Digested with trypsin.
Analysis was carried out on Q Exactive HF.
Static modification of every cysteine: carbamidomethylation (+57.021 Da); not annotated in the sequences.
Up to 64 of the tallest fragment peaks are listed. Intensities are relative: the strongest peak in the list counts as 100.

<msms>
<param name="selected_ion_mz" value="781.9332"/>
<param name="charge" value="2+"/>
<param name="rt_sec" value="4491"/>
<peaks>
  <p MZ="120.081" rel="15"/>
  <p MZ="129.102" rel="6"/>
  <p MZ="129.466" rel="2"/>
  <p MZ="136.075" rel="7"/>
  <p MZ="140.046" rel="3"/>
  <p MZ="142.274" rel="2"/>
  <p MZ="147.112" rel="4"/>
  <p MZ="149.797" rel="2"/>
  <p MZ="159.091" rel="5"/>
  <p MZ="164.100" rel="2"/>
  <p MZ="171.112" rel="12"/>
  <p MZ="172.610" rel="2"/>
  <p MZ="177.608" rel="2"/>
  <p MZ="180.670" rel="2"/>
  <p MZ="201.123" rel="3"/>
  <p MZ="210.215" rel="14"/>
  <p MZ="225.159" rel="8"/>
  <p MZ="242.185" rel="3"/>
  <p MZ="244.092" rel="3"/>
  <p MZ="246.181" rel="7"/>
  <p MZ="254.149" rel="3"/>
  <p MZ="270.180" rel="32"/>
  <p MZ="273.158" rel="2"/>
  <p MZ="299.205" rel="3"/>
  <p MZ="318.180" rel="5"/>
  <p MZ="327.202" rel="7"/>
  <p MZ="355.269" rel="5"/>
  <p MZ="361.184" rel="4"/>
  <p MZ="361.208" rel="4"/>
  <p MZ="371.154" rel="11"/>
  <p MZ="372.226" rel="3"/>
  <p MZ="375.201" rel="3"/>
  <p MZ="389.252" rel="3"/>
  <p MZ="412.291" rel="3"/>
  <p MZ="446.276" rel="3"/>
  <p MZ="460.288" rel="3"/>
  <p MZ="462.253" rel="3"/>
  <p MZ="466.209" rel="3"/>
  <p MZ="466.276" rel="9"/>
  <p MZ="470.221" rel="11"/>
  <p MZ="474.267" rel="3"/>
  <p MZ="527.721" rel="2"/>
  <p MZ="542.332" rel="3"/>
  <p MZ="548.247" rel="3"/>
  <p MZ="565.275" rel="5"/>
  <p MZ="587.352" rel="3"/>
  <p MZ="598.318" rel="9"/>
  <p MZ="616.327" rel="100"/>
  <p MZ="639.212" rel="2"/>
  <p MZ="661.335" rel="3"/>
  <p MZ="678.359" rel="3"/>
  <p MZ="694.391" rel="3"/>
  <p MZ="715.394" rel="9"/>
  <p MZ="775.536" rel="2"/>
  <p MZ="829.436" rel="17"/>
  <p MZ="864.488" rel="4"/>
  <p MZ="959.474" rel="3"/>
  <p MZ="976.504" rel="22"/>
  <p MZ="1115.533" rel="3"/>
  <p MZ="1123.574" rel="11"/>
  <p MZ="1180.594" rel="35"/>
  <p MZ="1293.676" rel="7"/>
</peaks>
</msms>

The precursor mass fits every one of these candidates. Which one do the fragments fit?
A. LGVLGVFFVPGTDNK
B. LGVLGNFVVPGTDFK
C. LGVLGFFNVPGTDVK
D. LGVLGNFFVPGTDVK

Selected: C, LGVLGFFNVPGTDVK. A count of matched b and y ions gives 6 for A, 6 for B, 14 for C and 11 for D.

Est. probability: 0.99
Peak labels:
* 120.081 = imm F
* 129.102 = y1-H2O
* 147.112 = y1
* 171.112 = b2
* 242.185 = a3
* 246.181 = y2
* 254.149 = int. VPG
* 270.180 = b3
* 318.180 = int. LGF
* 327.202 = int. GVLG
* 361.184 = int. FNV
* 361.208 = y3
* 371.154 = int. PGTD
* 462.253 = y4
* 466.209 = int. GFFN
* 470.221 = int. PGTDV
* 587.352 = b6
* 598.318 = y6-H2O
* 616.327 = y6
* 715.394 = y7
* 829.436 = y8
* 959.474 = y9-NH3
* 976.504 = y9
* 1123.574 = y10
* 1180.594 = y11
* 1293.676 = y12